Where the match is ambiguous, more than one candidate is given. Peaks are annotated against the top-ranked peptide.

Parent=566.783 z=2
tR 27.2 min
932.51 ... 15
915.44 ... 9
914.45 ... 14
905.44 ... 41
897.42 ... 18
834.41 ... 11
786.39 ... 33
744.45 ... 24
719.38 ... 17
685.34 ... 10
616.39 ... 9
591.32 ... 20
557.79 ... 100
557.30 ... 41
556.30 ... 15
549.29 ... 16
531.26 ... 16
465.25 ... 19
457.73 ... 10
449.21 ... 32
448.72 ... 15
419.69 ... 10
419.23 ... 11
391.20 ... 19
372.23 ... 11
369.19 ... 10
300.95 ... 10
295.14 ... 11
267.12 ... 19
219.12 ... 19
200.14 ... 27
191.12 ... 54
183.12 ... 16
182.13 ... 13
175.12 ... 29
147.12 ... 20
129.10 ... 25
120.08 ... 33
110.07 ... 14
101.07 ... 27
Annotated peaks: 147.12: y1+, 419.23: y4+, 556.30: y5+, 685.34: y6+, 786.39: y7+, 914.45: y8+, 457.73: y8++, 531.26: y9++, 219.12: b2+, 129.10: y1-H2O+, 200.14: y2-H2O+, 897.42: y8-NH3+, 448.72: y8-H2O++, 449.21: y8-NH3++, 191.12: a2+, 101.07: immonium Q, 110.07: immonium H, 120.08: immonium F
Peptide call: AFQTEHSNAK
Posterior probability: 0.99
Modifications: none
Formula: C48H73N15O17
Monoisotopic mass: 1131.5309 Da
Explained intensity: 45%
Observed mass: 1131.551 Da
Specificity: one end was not made by the enzyme

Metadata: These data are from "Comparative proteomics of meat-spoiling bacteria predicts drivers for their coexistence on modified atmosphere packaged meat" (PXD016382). Sample details: material: bacterial cells; medium: meat simulation medium; time: exponential growth phase. The proteins had been digested by trypsin. Note that the data were acquired on Q Exactive HF-X with HCD fragmentation.